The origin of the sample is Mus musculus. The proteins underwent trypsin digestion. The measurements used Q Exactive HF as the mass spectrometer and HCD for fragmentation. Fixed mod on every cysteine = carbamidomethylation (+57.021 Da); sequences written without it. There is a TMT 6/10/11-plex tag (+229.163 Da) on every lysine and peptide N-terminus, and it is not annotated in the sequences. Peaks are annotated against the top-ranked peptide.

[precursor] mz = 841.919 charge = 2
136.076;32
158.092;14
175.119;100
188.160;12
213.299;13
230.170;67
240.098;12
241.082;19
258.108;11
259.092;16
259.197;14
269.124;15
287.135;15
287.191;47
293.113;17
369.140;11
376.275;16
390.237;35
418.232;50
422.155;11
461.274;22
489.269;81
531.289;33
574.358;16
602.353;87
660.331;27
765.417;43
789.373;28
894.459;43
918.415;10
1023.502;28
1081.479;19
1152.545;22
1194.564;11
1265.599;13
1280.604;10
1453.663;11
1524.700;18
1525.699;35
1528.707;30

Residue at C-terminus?
Arginine, written R.

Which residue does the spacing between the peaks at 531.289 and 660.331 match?
Delta = 129.042; match: glutamate (E) (residue mass 129.043).

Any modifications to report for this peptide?
None.

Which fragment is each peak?
y1 = 175.119 | y4 = 531.289 | y5 = 660.331 | y6 = 789.373 | y7 = 918.415 | y8 = 1081.479 | y9 = 1194.564 | y10 = 1265.599 | b1 = 287.191 | b2 = 418.232 | b3 = 489.269 | b4 = 602.353 | b5 = 765.417 | b6 = 894.459 | b7 = 1023.502 | b8 = 1152.545 | b9 = 1280.604 | y1-NH3 = 158.092 | y2-NH3 = 287.135 | a1 = 259.197 | a2 = 390.237 | a3 = 461.274 | a4 = 574.358 | int(EQ-H2O) = 240.098 | int(EE-H2O) = 241.082 | int(EQ) = 258.108 | int(EE) = 259.092 | int(YE) = 293.113 | int(YEE) = 422.155 | immonium Y = 136.076 | cleaved tag = 230.170

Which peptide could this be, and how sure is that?
GMALYEEEQVER, almost certain, 99%

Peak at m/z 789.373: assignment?
The signal at m/z 789.373 is annotated y6: the last 6 residues (EEQVER), charge 1+.

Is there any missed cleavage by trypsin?
No.